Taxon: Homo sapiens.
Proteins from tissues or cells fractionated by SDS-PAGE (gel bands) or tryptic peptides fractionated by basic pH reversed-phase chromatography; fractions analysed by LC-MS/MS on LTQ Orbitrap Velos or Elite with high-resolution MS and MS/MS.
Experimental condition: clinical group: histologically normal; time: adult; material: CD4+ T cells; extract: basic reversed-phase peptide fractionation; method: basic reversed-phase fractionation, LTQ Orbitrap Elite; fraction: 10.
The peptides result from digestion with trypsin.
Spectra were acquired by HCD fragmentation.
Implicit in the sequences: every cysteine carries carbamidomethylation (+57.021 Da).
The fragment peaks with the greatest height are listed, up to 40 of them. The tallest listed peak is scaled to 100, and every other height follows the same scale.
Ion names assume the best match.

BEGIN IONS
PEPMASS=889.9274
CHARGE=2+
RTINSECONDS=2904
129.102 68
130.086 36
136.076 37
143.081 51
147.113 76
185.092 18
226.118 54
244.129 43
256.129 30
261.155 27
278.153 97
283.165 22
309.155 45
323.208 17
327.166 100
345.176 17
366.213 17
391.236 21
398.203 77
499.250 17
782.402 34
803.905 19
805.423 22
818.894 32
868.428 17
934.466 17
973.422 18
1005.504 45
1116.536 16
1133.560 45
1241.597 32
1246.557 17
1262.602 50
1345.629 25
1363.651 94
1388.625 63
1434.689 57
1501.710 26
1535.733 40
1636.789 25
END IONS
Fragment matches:
147.11,y1 +K
278.15,y2 +M
391.24,y3 +I
805.42,y6 +REE
934.47,y7 +E
1005.50,y8 +A
1133.56,y9 +Q
1262.60,y10 +E
1363.65,y11 +T
1434.69,y12 +A
1535.73,y13 +T
1636.79,y14 +T
818.89,y14^2
143.08,b1 +[+43.0058]-V
244.13,b2 +T
345.18,b3 +T
1388.63,b12
1501.71,b13 +I
129.10,y1-H2O
130.09,y1-NH3
1116.54,y9-NH3
1345.63,y11-H2O
226.12,b2-H2O
327.17,b3-H2O
398.20,b4-H2O
499.25,b5-H2O
Candidate peptides: {"[+43.0058]-VTTATEQAEREEIMK": 0.90}
Modifications: carbamylation on the N-terminus
Chemical formula: C72H123N21O29S
Theoretical neutral mass: 1777.8516 Da
Matched intensity: 78%
Cleavages seen: 12 of 14
Protein: Protein numb homolog (NUMB, P49757)
Location: 197-211
Protein's organism: Homo sapiens
Residues whose order the peaks leave open: R10-E12